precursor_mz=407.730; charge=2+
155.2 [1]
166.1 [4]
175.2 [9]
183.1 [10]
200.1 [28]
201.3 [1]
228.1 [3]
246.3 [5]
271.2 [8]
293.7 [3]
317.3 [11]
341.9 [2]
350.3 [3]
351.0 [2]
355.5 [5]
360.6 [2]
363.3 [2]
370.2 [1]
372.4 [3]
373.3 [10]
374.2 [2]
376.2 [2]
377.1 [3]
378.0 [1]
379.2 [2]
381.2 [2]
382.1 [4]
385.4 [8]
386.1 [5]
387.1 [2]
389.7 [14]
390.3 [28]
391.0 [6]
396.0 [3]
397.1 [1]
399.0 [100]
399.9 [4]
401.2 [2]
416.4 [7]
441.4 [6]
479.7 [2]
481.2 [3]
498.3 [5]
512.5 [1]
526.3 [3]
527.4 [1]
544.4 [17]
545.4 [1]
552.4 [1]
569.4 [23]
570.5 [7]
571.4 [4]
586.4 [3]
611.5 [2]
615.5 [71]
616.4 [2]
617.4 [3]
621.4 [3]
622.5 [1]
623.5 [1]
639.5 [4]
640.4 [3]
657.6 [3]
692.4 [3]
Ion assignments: y1 +R = 175.2, y2 +A = 246.3, y3 +A = 317.3, y4 +V = 416.4, y5 +Q = 544.4, y6 +A = 615.5, b2 +AQ = 200.1, b3 +A = 271.2, b5 +QV = 498.3, b6 +A = 569.4, b2-NH3 = 183.1, b4-H2O = 381.2, prec-H2O++ = 399.0, y5 isotope = 545.4, b6 isotope = 570.5, y6 isotope = 616.4
Match: AQAQVAAR - 99%
Mods: none
Intensity explained: 63%
Bond coverage: 6 of 7
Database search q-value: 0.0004
Protein: Malate dehydrogenase (CGI_10015642, K1PU26)
Residues: 161-168
Neutral mass: 813.445 Da

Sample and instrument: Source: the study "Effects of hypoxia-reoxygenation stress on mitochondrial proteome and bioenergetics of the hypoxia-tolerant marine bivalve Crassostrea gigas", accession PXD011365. Organism(s): Magallana gigas. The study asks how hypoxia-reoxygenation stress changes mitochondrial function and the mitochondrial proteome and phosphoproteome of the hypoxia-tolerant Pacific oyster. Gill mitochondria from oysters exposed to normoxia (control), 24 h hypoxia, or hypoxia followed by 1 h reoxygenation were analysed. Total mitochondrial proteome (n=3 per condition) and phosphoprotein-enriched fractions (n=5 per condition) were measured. Digestion enzyme: trypsin. Fragmentation: CID. Fragments were measured at unit resolution, so match them within 0.5 m/z.